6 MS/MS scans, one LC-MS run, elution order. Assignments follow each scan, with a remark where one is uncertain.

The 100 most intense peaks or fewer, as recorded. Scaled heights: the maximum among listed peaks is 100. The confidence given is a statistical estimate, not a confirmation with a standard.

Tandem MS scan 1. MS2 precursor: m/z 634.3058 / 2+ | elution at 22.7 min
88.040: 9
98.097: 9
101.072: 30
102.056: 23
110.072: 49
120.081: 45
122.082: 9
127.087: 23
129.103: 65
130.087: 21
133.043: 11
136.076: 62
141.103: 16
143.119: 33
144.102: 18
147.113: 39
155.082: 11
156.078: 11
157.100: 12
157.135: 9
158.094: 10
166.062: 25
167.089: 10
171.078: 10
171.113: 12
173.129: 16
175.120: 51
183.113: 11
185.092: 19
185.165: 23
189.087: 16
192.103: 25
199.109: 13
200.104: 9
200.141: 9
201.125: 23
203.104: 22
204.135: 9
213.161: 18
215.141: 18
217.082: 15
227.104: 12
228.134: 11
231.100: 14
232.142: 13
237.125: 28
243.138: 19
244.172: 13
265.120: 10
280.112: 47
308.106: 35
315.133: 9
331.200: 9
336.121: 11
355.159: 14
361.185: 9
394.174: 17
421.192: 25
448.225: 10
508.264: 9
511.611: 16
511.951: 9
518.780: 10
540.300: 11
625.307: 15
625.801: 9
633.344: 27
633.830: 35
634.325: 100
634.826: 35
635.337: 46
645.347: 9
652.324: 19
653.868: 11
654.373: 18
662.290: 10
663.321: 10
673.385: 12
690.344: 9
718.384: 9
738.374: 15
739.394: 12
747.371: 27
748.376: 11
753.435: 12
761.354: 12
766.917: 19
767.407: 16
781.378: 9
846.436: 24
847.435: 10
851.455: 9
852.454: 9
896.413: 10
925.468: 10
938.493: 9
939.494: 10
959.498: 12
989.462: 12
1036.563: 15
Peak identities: [(175.120, "y1"), (110.072, "imm. H"), (166.062, "b1"), (102.056, "imm. E"), (394.174, "b3"), (232.142, "y2"), (989.462, "y9"), (761.354, "y7"), (158.094, "y1-NH3"), (88.040, "imm. D"), (361.185, "y3")]
Candidate sequences:
1) (fo)-HIDLVEGDEGR [uncertain]

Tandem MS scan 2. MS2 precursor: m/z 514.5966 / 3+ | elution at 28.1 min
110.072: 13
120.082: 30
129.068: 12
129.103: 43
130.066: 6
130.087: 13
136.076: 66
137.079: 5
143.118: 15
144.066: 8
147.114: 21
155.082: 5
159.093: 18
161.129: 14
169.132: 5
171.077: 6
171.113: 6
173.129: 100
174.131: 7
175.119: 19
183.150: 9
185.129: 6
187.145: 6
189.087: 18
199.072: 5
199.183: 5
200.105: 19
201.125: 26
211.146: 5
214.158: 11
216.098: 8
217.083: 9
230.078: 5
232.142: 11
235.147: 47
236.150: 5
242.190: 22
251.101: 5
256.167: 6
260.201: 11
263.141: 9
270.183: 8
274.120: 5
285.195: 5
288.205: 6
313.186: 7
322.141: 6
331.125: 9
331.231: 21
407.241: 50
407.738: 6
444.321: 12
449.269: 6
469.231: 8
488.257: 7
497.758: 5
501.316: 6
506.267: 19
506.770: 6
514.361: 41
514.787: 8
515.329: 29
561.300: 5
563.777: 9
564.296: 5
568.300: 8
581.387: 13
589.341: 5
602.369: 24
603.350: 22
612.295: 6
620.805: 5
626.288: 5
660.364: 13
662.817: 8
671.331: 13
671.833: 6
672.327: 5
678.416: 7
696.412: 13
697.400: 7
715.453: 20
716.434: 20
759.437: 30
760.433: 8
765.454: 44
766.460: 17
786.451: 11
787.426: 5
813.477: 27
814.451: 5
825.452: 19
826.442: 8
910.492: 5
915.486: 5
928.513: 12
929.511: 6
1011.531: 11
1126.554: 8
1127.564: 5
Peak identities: nothing assigned
Candidate sequences: unassigned

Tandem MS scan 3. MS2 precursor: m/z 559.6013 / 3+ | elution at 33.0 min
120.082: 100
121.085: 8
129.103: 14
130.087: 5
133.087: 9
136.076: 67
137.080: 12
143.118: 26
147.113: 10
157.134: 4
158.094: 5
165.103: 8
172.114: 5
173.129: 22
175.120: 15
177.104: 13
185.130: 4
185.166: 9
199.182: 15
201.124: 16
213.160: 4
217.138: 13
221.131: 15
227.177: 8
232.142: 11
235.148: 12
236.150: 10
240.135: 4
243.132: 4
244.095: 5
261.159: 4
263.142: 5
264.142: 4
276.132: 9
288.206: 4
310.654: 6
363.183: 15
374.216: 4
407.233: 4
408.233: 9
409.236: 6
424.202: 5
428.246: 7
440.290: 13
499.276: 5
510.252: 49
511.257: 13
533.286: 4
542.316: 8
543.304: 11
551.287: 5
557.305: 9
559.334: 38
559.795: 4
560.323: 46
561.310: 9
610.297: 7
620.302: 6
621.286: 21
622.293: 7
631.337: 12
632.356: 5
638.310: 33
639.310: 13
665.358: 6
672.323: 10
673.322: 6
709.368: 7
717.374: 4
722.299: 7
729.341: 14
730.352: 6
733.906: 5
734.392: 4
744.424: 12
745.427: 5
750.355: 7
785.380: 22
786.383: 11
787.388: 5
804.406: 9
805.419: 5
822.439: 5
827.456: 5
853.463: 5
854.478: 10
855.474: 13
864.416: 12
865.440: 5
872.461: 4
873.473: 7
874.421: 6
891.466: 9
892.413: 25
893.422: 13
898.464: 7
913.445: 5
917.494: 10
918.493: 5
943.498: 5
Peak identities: [(120.082, "imm. F"), (136.076, "imm. Y"), (510.252, "y4"), (638.310, "y5"), (143.118, "a2"), (892.413, "b8"), (785.380, "y6"), (621.286, "y5-NH3"), (175.120, "y1"), (363.183, "y3"), (729.341, "b7"), (511.257, "y4 M+1"), (893.422, "b8 M+1"), (639.310, "y5 M+1"), (137.080, "imm. Y M+1"), (864.416, "a8"), (232.142, "y2"), (786.383, "y6 M+1"), (672.323, "b6"), (121.085, "imm. F M+1"), (622.293, "y5-NH3 M+1"), (730.352, "b7 M+1"), (673.322, "b6 M+1"), (158.094, "y1-NH3"), (787.388, "y6 M+2")]
Candidate sequences:
1) GIK(me)DEDGYFQFMGR [uncertain]
2) GIKD(me)EDGYFQFMGR [outside chance]
3) GIKDE(me)DGYFQFMGR [outside chance]

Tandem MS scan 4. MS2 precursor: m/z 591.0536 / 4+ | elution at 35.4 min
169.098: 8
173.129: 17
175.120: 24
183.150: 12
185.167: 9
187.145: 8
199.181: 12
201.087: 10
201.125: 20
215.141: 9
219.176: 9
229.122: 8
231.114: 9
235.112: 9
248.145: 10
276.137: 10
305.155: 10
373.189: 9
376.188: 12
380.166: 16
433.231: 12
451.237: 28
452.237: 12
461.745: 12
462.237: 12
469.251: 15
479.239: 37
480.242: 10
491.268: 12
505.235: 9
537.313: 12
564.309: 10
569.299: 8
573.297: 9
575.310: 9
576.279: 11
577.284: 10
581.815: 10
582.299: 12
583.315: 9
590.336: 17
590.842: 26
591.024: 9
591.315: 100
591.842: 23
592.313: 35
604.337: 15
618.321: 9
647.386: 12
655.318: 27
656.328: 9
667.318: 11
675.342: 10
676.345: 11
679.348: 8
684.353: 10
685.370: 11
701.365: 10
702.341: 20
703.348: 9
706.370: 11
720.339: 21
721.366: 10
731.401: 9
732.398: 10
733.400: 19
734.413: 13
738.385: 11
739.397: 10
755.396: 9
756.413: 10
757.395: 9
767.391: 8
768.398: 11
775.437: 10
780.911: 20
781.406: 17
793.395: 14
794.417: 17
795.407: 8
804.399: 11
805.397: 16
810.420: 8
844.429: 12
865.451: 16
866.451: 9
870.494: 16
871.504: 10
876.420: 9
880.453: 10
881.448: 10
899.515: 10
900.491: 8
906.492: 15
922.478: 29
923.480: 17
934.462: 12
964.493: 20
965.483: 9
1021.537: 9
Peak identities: [(479.239, "b4"), (922.478, "y10"), (655.318, "y7"), (720.339, "b7"), (702.341, "b7-H2O"), (923.480, "y10 M+1"), (380.166, "b3"), (865.451, "y9"), (469.251, "y5"), (433.231, "y9 2+"), (376.188, "y8-NH3 2+"), (461.745, "y10 2+"), (576.279, "b5"), (768.398, "y8"), (480.242, "b4 M+1"), (1021.537, "y11"), (373.189, "internal PFQ"), (703.348, "b7-H2O M+1"), (231.114, "b4-H2O 2+"), (866.451, "y9 M+1")]
Candidate sequences:
1) (cam)-GQHVPGSPFQFTVGPLGEGGAHK [uncertain]
2) GQH(cam)VPGSPFQFTVGPLGEGGAHK [outside chance]

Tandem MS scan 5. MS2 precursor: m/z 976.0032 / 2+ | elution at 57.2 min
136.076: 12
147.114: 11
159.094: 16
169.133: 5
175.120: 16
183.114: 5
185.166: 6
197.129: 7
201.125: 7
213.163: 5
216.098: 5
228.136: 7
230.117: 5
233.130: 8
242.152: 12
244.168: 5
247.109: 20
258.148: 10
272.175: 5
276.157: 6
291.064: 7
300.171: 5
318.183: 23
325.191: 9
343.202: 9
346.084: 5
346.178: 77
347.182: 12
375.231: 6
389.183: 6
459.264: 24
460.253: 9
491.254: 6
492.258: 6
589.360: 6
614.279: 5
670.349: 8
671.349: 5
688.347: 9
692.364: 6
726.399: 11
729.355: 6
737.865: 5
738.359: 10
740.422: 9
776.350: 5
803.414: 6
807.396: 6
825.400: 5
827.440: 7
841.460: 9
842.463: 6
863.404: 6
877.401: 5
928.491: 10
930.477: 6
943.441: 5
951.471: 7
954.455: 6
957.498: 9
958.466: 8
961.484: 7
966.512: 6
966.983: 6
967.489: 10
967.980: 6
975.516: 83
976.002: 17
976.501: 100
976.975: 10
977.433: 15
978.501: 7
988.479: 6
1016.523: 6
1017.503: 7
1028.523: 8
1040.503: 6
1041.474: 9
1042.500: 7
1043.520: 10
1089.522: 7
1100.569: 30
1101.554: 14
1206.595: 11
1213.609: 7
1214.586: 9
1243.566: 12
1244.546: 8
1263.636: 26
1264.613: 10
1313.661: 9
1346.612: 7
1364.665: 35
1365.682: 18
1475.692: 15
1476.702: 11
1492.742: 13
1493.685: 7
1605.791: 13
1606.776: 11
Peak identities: [(346.178, "b3"), (1364.665, "y12"), (1100.569, "y10"), (1263.636, "y11"), (459.264, "b4"), (318.183, "a3"), (247.109, "b2"), (976.002, "precursor 2+"), (1475.692, "y13-NH3"), (1492.742, "y13"), (1605.791, "y14"), (136.076, "imm. Y"), (242.152, "internal LQ"), (347.182, "b3 M+1"), (1476.702, "y13-NH3 M+1"), (147.114, "y1"), (258.148, "y2-H2O"), (738.359, "y13-NH3 2+"), (967.489, "precursor-NH3 2+"), (1043.520, "y9"), (343.202, "internal LQT"), (325.191, "internal LQT-H2O"), (670.349, "b6-H2O"), (375.231, "y3"), (276.157, "y2"), (803.414, "y14 2+"), (966.983, "precursor-H2O 2+"), (185.166, "internal VL-CO"), (589.360, "y5"), (737.865, "y13-H2O 2+"), (671.349, "b6-H2O M+1"), (230.117, "internal QT"), (213.163, "internal VL")]
Candidate sequences:
1) (fo)-FAVLQTYGDTTHTLVEK [probable]

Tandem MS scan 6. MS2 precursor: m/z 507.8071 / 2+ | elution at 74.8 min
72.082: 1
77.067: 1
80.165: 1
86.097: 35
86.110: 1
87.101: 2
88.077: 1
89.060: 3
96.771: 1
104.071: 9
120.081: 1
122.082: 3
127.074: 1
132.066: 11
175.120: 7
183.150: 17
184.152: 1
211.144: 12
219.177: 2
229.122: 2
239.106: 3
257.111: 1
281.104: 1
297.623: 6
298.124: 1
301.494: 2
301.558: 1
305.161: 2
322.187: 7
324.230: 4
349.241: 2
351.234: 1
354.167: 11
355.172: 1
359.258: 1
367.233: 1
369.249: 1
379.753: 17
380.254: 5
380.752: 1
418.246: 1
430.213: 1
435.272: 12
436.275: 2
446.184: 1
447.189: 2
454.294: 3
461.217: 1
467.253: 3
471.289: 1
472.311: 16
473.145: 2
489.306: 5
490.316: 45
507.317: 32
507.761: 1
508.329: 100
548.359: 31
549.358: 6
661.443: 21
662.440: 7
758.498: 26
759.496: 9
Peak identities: [(86.097, "imm. L/I"), (548.359, "y4"), (758.498, "y6"), (661.443, "y5"), (379.753, "y6 2+"), (183.150, "internal LP-CO"), (435.272, "y3"), (211.144, "internal LP"), (354.167, "b3"), (759.496, "y6 M+1"), (322.187, "y2"), (175.120, "y1"), (662.440, "y5 M+1"), (549.358, "y4 M+1"), (380.254, "y6 2+ M+1"), (324.230, "internal LPL"), (239.106, "b2-H2O"), (467.253, "b4"), (436.275, "y3 M+1"), (229.122, "a2"), (305.161, "y2-NH3"), (87.101, "imm. L/I M+1"), (380.752, "y6 2+ M+2"), (257.111, "b2"), (355.172, "b3 M+1"), (184.152, "internal LP-CO M+1"), (418.246, "y3-NH3"), (120.081, "imm. F")]
Candidate sequences:
1) (fo)-DLPLLLFR [probable]

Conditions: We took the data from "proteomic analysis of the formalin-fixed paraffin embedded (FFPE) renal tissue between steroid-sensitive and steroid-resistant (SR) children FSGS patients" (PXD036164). The sample under study is from Homo sapiens. The sample: material: kidney biopsy, formalin-fixed paraffin-embedded; clinical group: focal segmental glomerulosclerosis (children). Protease: trypsin. Acquired on Q Exactive HF with HCD.